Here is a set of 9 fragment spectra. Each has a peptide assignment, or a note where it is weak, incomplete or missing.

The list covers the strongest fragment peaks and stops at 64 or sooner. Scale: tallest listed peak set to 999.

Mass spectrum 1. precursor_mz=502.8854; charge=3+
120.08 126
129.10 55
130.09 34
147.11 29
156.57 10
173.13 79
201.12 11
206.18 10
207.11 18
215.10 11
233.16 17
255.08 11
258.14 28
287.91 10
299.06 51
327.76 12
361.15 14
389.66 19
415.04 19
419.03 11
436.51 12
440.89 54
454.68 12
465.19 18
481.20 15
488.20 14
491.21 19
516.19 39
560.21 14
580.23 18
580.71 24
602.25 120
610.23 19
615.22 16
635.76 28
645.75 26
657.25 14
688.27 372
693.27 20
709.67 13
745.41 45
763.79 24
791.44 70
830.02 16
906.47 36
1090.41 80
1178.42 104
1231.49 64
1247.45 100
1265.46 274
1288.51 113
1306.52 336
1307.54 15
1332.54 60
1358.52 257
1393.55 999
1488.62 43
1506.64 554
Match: no reliable match
Precursor neutral mass: 1505.634 Da

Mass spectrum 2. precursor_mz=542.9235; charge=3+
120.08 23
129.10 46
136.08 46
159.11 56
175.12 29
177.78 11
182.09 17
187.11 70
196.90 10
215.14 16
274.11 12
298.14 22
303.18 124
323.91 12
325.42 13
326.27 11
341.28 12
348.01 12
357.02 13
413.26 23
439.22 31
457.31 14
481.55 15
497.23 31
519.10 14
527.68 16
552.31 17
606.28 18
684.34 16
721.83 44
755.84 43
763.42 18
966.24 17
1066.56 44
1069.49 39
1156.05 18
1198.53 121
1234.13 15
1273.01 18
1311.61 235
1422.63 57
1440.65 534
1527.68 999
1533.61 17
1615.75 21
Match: VSELEAQLESSEQR, carrying a sodium ion in place of a proton (+21.982 Da) at an undetermined site
P(correct): 90%
Competing matches: nothing close
Precursor neutral mass: 1625.749 Da
Peak assignments: 175.12: y1; 303.18: y2; 606.28: y5; 1069.49: y9; 1198.53: y10; 1311.61: y11; 1440.65: y12; 1527.68: y13; 187.11: b2; 1422.63: y12-H2O; 755.84: y13-NH3²⁺; 298.14: b3-H2O; 159.11: a2

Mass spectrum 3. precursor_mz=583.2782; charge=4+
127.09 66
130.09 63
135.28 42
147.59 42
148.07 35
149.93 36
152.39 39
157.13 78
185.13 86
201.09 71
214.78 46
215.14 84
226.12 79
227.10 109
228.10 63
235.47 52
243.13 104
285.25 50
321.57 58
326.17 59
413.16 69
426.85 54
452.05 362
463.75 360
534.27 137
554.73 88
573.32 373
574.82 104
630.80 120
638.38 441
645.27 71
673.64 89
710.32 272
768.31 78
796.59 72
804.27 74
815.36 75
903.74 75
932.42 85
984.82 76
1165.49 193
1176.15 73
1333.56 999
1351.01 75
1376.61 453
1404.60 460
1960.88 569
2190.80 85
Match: LAQGPGGGETTTPAGAPQQPEVTK plus a calcium ion in place of two protons (+37.947 Da), site not determined
P(correct): 40%
Competing matches: nothing close
Precursor neutral mass: 2329.084 Da
Peak assignments: 573.32: y5; 463.75: y8²⁺; 932.42: y19²⁺; 1960.88: y20; 185.13: b2; 1333.56: b15; 1404.60: b16; 130.09: y1-NH3; 157.13: a2; 1376.61: a16; 226.12: int(PQ); 227.10: int(PE); 326.17: int(PEV)

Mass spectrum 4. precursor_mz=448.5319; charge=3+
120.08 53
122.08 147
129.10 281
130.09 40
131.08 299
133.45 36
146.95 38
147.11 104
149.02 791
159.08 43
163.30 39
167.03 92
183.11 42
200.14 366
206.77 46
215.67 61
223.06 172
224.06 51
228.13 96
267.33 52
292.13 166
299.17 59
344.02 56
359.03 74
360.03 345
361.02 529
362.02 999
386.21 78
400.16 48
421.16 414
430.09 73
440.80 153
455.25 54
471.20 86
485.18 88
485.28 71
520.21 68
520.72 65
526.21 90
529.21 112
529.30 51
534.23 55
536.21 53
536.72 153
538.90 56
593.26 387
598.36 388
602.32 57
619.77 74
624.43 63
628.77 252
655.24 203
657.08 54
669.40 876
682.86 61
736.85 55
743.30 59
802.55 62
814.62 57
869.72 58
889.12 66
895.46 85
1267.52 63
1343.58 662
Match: SALMVDADQVEK + a calcium ion in place of two protons (+37.947 Da) (site open)
P(correct): 90%
Competing matches: nothing close
Organism: Arabidopsis thaliana
Precursor neutral mass: 1342.574 Da
Peak assignments: 147.11: y1; 471.20: y8²⁺; 536.72: y9²⁺; 593.26: y10²⁺; 628.77: y11²⁺; 159.08: b2; 655.24: b6; 129.10: y1-H2O; 130.09: y1-NH3; 619.77: y11-H2O²⁺; 131.08: a2; 1343.58: precursor

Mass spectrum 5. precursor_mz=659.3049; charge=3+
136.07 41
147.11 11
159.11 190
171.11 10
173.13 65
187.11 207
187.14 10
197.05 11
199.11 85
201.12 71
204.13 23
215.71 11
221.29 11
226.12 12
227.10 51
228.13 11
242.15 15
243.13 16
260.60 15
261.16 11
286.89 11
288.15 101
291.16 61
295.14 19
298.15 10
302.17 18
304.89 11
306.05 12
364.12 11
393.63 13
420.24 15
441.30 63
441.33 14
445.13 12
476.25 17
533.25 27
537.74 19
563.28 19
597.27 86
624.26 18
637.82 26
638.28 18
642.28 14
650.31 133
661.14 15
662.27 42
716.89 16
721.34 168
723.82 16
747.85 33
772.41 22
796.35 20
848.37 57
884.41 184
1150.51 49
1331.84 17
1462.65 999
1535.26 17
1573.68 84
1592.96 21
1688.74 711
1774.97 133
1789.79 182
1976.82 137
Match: SVTPEPTNPFYASSGQSGK and a sodium ion in place of a proton (+21.982 Da), position not fixed by the fragments
P(correct): 90%
Competing matches: nothing close
Precursor neutral mass: 1974.893 Da
Peak assignments: 147.11: y1; 204.13: y2; 291.16: y3; 476.25: y5; 563.28: y6; 650.31: y7; 721.34: y8; 884.41: y9; 796.35: y15²⁺; 1688.74: y16; 1789.79: y17; 597.27: y17³⁺; 187.11: b2; 288.15: b3; 848.37: b8; 1573.68: y15-H2O; 159.11: a2; 171.11: int(TP-CO); 173.13: int(VT-CO); 199.11: int(TP); 201.12: int(VT); 136.07: Y immonium

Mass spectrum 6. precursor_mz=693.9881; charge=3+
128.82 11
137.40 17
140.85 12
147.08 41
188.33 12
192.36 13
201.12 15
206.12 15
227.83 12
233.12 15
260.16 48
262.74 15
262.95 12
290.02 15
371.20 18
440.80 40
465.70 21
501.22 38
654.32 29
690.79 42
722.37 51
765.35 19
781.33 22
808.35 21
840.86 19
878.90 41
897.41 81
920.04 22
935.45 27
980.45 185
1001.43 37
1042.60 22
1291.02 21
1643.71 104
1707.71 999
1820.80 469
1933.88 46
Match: VDRPADEM(ox)AVEEPTEIIGA with a sodium ion in place of a proton (+21.982 Da); the site is not settled
P(correct): 90%
Competing matches: nothing close
Precursor neutral mass: 2078.942 Da
Peak assignments: 147.08: y2; 260.16: y3; 980.45: y9; 371.20: b3; 654.32: b6; 465.70: b8²⁺; 1001.43: b9; 501.22: b9²⁺; 690.79: b12²⁺; 1707.71: b15; 1820.80: b16; 1933.88: b17; 765.35: b7-H2O; 781.33: b14-NH3²⁺; 1643.71: b15-CH4SO

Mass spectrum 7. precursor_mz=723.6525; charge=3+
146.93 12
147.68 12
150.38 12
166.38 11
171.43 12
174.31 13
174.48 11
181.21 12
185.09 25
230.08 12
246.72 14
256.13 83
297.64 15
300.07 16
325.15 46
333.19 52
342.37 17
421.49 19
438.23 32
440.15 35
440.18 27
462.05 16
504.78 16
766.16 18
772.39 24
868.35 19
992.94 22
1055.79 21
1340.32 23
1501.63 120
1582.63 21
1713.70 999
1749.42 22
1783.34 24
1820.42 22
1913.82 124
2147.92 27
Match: SPASLPDATPFTDGGGGGGGDTGR with a sodium ion in place of a proton (+21.982 Da) (unlocalised)
P(correct): 40%
Competing matches: nothing close
Precursor neutral mass: 2167.936 Da
Peak assignments: 333.19: y3; 1501.63: y17; 1713.70: y19; 1913.82: y21; 992.94: y22²⁺; 185.09: b2; 256.13: b3; 325.15: b4-H2O; 438.23: b5-H2O

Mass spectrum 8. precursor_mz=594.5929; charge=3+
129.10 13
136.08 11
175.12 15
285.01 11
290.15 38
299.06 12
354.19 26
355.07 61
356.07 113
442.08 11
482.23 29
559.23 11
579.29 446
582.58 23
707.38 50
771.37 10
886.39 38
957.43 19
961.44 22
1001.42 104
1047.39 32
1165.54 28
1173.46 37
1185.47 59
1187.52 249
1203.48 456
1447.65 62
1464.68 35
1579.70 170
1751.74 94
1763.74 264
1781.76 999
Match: SDDQVESYIKPSYGR + a calcium ion in place of two protons (+37.947 Da) (site open)
P(correct): 40%
Competing matches: nothing close
Precursor neutral mass: 1780.757 Da
Peak assignments: 175.12: y1; 482.23: y4; 579.29: y5; 290.15: y5²⁺; 707.38: y6; 354.19: y6²⁺; 1464.68: y12; 1579.70: y13; 1203.48: b10; 1447.65: y12-NH3; 1185.47: b10-H2O; 1781.76: precursor; 136.08: Y immonium

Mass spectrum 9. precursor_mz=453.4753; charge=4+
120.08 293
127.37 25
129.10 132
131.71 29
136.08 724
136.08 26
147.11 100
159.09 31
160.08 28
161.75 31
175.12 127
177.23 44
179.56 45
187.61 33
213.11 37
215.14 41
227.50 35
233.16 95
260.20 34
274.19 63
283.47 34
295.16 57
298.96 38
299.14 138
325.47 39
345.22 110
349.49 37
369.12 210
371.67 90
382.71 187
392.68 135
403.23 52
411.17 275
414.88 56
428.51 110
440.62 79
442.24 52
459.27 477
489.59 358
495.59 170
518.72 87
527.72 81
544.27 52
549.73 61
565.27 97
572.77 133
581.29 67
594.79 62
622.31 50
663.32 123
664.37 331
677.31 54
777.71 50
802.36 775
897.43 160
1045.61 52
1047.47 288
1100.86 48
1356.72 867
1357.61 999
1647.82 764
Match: YYEIILVDPAHNAVR + a calcium ion in place of two protons (+37.947 Da) (site open)
P(correct): 90%
Competing matches: nothing close
Precursor neutral mass: 1809.872 Da
Peak assignments: 175.12: y1; 274.19: y2; 345.22: y3; 459.27: y4; 382.71: y7²⁺; 565.27: y10²⁺; 414.88: y11³⁺; 495.59: y13³⁺; 1647.82: y14; 1047.47: b8; 442.24: y4-NH3; 299.14: a2; 136.08: Y immonium

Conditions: Sample: Arabidopsis thaliana. Peptides were produced with trypsin as the protease. Acquisition was done on Q Exactive. The peak lists were processed by MaxQuant, which moves fragments of known charge to their 1+ m/z.